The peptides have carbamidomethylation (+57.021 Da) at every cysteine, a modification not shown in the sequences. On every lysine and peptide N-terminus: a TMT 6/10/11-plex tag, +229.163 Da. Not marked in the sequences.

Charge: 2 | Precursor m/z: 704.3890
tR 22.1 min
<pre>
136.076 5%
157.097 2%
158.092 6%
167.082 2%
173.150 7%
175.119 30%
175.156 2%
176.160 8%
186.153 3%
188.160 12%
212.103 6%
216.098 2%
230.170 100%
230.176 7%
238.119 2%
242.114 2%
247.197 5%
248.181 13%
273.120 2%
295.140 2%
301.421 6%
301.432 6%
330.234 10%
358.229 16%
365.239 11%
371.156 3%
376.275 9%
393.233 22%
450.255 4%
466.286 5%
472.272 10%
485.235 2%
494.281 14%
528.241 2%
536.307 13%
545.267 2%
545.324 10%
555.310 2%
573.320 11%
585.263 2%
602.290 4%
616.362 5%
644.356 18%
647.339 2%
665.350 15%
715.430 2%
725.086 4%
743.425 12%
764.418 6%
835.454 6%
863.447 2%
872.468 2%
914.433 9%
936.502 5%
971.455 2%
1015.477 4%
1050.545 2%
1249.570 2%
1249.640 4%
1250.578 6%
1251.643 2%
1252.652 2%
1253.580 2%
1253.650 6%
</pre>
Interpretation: QNTAVECK
Certainty: 99%
Elemental formula: C53[13C]8H104N14[15N]2O19S
Mass error: +2.9 ppm
Intensity explained: 52%
Bond coverage: 7 of 7
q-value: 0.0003
Precursor neutral mass: 1406.763 Da
Assignments:
<pre>
136.076 5% = n/a
157.097 2% = n/a
158.092 6% = n/a
167.082 2% = n/a
173.150 7% = n/a
175.119 30% = n/a
175.156 2% = n/a
176.160 8% = n/a
186.153 3% = n/a
188.160 12% = n/a
212.103 6% = n/a
216.098 2% = n/a
230.170 100% = tag ion
230.176 7% = n/a
238.119 2% = n/a
242.114 2% = n/a
247.197 5% = n/a
248.181 13% = n/a
273.120 2% = n/a
295.140 2% = n/a
301.421 6% = n/a
301.432 6% = n/a
330.234 10% = a1
358.229 16% = b1
365.239 11% = n/a
371.156 3% = n/a
376.275 9% = y1
393.233 22% = n/a
450.255 4% = n/a
466.286 5% = n/a
472.272 10% = b2
485.235 2% = n/a
494.281 14% = n/a
528.241 2% = n/a
536.307 13% = y2
545.267 2% = n/a
545.324 10% = a3
555.310 2% = b3-H2O
573.320 11% = b3
585.263 2% = n/a
602.290 4% = n/a
616.362 5% = a4
644.356 18% = b4
647.339 2% = y3-H2O
665.350 15% = y3
715.430 2% = a5
725.086 4% = n/a
743.425 12% = b5
764.418 6% = y4
835.454 6% = y5
863.447 2% = n/a
872.468 2% = b6
914.433 9% = n/a
936.502 5% = y6
971.455 2% = n/a
1015.477 4% = b7-NH3
1050.545 2% = y7
1249.570 2% = n/a
1249.640 4% = n/a
1250.578 6% = n/a
1251.643 2% = n/a
1252.652 2% = n/a
1253.580 2% = n/a
1253.650 6% = n/a
</pre>
Probable co-eluting peptide: YTPNTGPSADR (2+, m/z 704.36): 175.119 y1, 494.281 b2, 545.267 y5, 602.290 y6, 863.447 b6, 914.433 y9

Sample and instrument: Derived from Mus musculus. The sample: run type: fraction series; material: hippocampus; time: 12 months of age; extract: RIPA-insoluble fraction (8 M urea, 2% SDS); tmt mix: wild type and N40K transgenic; fraction: 32. The sample was digested using trypsin. Mass spectrometer Q Exactive HF, fragmentation HCD.